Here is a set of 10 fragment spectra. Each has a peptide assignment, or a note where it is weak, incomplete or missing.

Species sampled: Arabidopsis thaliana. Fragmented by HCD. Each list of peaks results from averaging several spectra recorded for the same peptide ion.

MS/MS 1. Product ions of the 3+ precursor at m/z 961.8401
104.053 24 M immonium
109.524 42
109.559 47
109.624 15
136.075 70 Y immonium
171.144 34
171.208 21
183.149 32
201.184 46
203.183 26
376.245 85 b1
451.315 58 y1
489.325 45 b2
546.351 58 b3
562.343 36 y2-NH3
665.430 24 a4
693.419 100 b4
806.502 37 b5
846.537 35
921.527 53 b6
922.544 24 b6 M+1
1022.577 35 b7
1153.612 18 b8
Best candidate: [+304.2054]-AIGFIDTMIEYSYNN[+0.9840]GPIQK[+304.2054], probability 90%; else [+304.2054]-AIGFIDTMIEYSYN[+0.9840]NGPIQK[+304.2054], probability 5%
Positional isomers that this scan does not fully resolve.

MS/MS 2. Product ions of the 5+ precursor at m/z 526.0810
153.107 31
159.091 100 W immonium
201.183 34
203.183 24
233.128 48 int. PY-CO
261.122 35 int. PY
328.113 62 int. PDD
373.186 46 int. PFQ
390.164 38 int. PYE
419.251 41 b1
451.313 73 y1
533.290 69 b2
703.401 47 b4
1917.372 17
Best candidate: [+304.2054]-NNLGWPYEPFQVPDDVK[+304.2054], probability 90%

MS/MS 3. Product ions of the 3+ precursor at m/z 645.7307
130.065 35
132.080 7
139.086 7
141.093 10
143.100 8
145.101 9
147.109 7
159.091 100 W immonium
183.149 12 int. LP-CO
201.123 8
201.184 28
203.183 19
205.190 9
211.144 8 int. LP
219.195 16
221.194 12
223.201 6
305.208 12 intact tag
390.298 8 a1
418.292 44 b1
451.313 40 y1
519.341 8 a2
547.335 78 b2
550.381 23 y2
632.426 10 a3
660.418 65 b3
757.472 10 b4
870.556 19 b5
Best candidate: [+304.2054]-IELPLWTDIVK[+304.2054], probability 99%

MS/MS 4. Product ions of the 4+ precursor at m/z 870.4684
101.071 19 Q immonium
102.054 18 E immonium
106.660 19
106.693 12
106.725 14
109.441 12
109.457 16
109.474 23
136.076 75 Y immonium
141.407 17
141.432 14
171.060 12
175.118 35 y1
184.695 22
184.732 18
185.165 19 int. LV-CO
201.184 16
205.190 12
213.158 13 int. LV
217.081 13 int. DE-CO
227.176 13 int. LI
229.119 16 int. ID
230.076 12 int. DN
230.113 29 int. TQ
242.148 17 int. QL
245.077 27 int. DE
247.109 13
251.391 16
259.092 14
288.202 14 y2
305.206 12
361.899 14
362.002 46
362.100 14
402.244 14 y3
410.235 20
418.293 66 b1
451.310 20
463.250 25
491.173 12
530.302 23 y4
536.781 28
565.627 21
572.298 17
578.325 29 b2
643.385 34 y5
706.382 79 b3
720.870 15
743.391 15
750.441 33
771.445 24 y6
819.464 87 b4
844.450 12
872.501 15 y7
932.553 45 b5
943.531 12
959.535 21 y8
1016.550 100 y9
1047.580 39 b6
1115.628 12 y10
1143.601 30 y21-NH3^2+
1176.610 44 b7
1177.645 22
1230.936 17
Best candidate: [+304.2054]-LC[+57.0215]QLIDEYTQILVVAADNVGSTQLQNIR, probability 99%

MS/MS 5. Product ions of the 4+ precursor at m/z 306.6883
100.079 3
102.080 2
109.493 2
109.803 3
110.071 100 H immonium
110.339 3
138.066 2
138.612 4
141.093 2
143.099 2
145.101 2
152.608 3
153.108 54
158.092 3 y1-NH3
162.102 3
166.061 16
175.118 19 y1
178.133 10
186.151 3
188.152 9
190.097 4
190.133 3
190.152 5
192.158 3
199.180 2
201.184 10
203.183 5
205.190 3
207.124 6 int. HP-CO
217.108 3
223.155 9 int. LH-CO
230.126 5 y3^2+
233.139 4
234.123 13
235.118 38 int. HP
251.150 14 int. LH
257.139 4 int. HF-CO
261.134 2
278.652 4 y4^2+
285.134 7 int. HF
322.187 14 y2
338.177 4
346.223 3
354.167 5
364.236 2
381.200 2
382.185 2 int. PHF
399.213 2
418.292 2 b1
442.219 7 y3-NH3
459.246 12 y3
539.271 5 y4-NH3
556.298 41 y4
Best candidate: [+304.2054]-LLHPHFR, probability 99%

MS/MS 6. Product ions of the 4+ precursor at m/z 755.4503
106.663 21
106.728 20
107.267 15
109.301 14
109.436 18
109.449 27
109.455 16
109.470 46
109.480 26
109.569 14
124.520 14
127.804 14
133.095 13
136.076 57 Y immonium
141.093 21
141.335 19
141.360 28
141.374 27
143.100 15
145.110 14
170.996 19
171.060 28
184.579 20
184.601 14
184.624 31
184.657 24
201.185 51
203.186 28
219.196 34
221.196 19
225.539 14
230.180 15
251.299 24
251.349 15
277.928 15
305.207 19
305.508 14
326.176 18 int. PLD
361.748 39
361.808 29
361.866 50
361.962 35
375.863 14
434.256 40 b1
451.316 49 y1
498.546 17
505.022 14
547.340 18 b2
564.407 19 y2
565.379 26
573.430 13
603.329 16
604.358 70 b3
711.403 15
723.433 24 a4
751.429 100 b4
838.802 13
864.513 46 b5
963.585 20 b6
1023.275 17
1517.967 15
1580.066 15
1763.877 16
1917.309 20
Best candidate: [+304.2054]-EIGFIVYSIGK[+304.2054]PLDQWLK[+304.2054], probability 90%

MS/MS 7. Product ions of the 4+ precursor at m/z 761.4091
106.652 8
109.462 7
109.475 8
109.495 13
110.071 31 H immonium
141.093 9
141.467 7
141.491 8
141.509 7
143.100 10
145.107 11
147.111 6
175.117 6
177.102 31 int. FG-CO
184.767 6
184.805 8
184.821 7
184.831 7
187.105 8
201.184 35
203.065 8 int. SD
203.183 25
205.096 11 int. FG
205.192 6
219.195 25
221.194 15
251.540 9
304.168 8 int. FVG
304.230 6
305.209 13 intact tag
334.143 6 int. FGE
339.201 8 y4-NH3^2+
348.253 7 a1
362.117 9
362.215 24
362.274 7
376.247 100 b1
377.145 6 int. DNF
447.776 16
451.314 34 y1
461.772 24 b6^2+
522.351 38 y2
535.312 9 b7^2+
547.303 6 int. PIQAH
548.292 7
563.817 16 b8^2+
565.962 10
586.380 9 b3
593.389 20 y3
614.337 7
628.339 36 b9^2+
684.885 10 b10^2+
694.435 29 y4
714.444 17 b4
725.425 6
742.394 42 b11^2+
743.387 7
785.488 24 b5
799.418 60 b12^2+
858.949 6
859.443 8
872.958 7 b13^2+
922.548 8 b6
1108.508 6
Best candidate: [+304.2054]-APIQAHFGELDNFVGFSDVTAAK[+304.2054], probability 99%

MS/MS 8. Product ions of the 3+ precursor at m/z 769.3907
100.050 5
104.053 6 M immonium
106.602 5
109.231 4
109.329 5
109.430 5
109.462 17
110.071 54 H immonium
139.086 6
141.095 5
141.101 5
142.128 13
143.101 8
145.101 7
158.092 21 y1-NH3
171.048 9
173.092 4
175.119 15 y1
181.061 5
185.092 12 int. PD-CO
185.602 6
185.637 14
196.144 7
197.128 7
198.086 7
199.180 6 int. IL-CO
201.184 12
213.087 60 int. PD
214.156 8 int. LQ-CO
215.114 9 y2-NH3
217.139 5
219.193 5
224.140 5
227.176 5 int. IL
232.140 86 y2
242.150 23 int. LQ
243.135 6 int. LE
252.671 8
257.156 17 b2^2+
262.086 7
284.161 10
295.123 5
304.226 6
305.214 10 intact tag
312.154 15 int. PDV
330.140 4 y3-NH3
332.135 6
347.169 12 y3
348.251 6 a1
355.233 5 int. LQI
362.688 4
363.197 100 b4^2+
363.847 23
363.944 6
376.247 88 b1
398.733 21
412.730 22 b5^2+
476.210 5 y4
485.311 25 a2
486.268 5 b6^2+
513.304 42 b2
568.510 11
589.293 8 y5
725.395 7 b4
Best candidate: [+304.2054]-AHPDVFNMM[+15.9949]LQILEDGR, probability 60%; else [+304.2054]-AHPDVFNM[+15.9949]MLQILEDGR, probability 40%
Positional isomers that this scan does not fully resolve.

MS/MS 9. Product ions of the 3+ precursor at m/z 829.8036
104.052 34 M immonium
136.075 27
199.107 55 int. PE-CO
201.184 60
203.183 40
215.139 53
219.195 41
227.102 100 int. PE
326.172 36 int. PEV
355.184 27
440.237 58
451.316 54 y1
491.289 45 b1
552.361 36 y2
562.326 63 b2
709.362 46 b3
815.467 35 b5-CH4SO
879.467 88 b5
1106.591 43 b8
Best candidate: [+304.2054]-WAM[+15.9949]LGVAGMLLPEVFTK[+304.2054], probability 90%

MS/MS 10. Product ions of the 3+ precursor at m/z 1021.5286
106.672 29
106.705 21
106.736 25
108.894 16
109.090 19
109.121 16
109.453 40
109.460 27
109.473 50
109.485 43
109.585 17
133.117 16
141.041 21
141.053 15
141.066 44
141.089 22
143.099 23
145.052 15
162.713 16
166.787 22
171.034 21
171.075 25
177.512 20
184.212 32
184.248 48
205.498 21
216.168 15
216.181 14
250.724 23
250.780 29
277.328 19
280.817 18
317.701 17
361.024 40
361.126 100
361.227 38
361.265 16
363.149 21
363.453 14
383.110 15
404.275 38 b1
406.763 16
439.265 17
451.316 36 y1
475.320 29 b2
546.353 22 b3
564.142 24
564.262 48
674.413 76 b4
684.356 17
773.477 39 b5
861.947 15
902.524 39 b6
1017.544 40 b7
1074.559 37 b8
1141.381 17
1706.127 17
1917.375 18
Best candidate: [+304.2054]-VAAQVEDGPC[+57.0215]VTYIGEGGSGNFVK[+304.2054], probability 90%